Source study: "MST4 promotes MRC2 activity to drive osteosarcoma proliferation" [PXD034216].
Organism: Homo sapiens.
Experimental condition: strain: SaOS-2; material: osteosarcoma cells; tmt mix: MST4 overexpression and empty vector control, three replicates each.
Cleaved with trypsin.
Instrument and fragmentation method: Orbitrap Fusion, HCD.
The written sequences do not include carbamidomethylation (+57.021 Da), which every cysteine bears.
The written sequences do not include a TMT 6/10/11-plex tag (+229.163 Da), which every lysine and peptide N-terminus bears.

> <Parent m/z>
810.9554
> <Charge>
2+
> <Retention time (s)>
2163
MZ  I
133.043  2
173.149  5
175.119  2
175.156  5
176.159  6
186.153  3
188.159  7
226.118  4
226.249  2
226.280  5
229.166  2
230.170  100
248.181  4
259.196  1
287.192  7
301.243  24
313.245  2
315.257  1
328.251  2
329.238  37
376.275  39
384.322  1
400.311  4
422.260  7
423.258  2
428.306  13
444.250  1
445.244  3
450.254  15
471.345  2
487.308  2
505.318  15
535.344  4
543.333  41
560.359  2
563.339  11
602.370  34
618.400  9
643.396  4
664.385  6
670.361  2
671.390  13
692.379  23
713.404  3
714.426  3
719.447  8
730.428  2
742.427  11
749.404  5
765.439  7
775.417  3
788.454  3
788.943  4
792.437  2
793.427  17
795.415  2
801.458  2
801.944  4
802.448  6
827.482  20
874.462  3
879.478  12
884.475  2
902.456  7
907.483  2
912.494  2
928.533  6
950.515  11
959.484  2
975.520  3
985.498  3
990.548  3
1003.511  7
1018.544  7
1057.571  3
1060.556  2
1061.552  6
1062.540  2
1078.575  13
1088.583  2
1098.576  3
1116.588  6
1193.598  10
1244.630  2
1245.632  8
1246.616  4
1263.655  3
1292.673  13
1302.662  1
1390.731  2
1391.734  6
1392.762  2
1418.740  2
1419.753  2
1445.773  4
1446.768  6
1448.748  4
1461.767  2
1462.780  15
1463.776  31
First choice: VVDQACTLEK
Assignment confidence: near certain
PTMs: only the fixed ones | Mass error: +0.3 ppm | Explained intensity: 55% | Bond coverage: 9 of 9 | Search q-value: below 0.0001 | Protein match: Outer kinetochore KNL1 complex subunit KNL1 (KNL1, Q8NG31) | Position in protein: 1286-1295 | Organism: Homo sapiens | Order not fixed by the main ion series: none
Identified fragments:
ion	m/z
intact tag	230.170
b3	543.333
y1	376.275
b1	329.238
a1	301.243
y2	505.318
b4	671.390
b2	428.306
y9	1292.673
y7	1078.575
y5	879.478
b5	742.427
y6	950.515
y8	1193.598
y3	618.400
b9	1245.632
y4	719.447
b6	902.456
b7	1003.511
y7-NH3	1061.552
parent-H2O^2 isotope	802.448
b8	1116.588
a4	643.396
parent-H2O^2	801.944
a2	400.311
a6	874.462
b7-H2O	985.498
b8-H2O	1098.576
y7-H2O	1060.556
y2-H2O	487.308
imm(C(cam))	133.043